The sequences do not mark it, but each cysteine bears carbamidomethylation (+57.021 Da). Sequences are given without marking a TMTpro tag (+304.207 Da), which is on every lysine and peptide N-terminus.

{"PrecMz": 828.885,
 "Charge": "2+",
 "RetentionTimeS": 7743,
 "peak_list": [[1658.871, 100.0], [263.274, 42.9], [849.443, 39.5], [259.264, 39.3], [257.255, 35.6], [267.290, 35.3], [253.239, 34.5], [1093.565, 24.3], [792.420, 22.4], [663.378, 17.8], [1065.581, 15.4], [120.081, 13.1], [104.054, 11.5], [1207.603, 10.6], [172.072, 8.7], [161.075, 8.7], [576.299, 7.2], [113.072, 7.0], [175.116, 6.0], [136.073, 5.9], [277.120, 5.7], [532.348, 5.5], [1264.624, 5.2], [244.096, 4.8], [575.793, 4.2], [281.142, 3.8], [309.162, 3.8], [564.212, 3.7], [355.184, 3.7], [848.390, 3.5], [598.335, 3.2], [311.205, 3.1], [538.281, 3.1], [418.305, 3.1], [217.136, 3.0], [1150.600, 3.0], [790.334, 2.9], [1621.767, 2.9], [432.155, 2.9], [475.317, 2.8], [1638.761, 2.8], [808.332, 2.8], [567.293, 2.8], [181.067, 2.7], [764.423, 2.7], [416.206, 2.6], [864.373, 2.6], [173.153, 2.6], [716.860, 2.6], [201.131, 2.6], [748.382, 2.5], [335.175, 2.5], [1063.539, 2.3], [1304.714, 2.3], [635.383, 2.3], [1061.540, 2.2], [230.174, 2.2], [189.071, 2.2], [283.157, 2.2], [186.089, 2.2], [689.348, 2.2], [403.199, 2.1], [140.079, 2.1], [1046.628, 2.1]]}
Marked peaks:
* 564.212 = y6
* 808.332 = y8
* 418.305 = b1
* 475.317 = b2
* 532.348 = b3
* 663.378 = b4
* 792.420 = b5
* 849.443 = b6
* 1093.565 = b8
* 1150.600 = b9
* 1207.603 = b10
* 1264.624 = b11
* 244.096 = y2-H2O
* 432.155 = y4-H2O
* 790.334 = y8-H2O
* 635.383 = a4
* 764.423 = a5
* 172.072 = internal-GGG
* 104.054 = imm. M
* 120.081 = imm. F
Candidate: IGGMEGPFGGGMEN
Chance of being right: 0.99
Elemental formula: C64[13C]7H110N16[15N]2O23S2
Monoisotopic mass: 1655.7608 Da
Explained intensity: 31%
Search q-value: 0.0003
Precursor neutral mass: 1655.755 Da

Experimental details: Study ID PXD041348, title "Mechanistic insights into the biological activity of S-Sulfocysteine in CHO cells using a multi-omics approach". Organism of origin: Cricetulus griseus. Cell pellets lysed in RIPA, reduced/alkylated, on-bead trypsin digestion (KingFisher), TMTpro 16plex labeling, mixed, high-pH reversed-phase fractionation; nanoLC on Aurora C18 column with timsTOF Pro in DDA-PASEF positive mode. Experimental condition: run type: fraction series; strain: CHO-K1 GS; material: cells; extract: tryptic peptides, high pH reversed-phase fraction; fraction: fraction 2. The sample was digested using trypsin. Instrument: timsTOF Pro.